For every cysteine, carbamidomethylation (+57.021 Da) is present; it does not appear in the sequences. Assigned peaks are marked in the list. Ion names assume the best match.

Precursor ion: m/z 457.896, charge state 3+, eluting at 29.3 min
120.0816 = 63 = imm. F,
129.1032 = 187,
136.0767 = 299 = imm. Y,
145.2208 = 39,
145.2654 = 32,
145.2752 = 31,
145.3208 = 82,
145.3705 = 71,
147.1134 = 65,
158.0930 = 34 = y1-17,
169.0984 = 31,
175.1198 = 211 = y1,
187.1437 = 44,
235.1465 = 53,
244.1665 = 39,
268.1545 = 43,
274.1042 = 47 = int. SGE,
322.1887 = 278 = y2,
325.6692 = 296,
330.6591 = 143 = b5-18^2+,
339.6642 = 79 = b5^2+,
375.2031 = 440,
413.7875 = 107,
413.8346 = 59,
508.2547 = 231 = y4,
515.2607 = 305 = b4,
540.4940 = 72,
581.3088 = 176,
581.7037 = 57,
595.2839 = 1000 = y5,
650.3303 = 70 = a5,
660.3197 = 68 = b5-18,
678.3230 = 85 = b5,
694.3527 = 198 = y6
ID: DRDKYVSGEFR
Match confidence: 99%
Alternatives: -
Modified residues: none; Elemental formula: C59H90N18O20; Matched intensity: 62%; Protein match: Serine/threonine-protein kinase RIO1 (RIOK1, Q9BRS2); Order not shown by the fragments: D1-K4, G8-E9

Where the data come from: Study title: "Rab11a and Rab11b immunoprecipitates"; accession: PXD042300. The sample was obtained from Homo sapiens. The sample: strain: HEK293T; material: cell lysate immunoprecipitate; genotype: transient overexpression of 3xFLAG-RAB11A; treatment: pull-down bait: FLAG-RAB11A; extract: anti-FLAG M2 immunoprecipitate, SDS-PAGE in-gel trypsin digest. The proteins underwent trypsin digestion. The fragmentation method was HCD, and the measurements were made on Q Exactive HF.